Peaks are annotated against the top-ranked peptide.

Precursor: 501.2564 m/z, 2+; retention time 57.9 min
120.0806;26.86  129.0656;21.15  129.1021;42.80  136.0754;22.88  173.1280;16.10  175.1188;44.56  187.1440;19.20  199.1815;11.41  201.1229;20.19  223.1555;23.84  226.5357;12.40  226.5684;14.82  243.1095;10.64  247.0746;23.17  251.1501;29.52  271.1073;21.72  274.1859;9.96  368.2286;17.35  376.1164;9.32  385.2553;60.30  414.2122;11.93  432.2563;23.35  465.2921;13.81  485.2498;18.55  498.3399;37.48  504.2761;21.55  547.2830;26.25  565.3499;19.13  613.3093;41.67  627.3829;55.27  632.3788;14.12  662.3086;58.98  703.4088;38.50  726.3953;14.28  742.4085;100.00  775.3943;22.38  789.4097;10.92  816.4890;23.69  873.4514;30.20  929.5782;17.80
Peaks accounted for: 129.0656 b2, 175.1188 y1, 368.2286 y3-NH3, 376.1164 int(MDE), 385.2553 y3, 498.3399 y4, 627.3829 y5, 742.4085 y6, 873.4514 y7
Potential peptides:
1. GAMDELPIR (99%)
Modifications: none
Calculated monoisotopic mass: 1000.5012 Da
Mass error: -2.9 ppm
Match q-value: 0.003
Precursor neutral mass: 1000.498 Da
Order not fixed by the main ion series: G1-A2, P7-I8
Probably mixed in: HIYAQIIDDTVGR [z=3] - 251.1501 b2, 414.2122 b3, 432.2563 y4, 485.2498 b4, 547.2830 y5, 613.3093 b5, 662.3086 y6, 726.3953 b6, 775.3943 y7

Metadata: The material is from Fervidobacterium pennivorans DSM 9078. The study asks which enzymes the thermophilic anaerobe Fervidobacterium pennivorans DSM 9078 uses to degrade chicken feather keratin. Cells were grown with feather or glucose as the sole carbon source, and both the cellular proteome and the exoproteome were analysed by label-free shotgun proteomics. Recorded for this sample: strain: DSM 9078; genome: CP003260. Enzymatic digestion was performed using trypsin. MS/MS acquired on Orbitrap Exploris 480.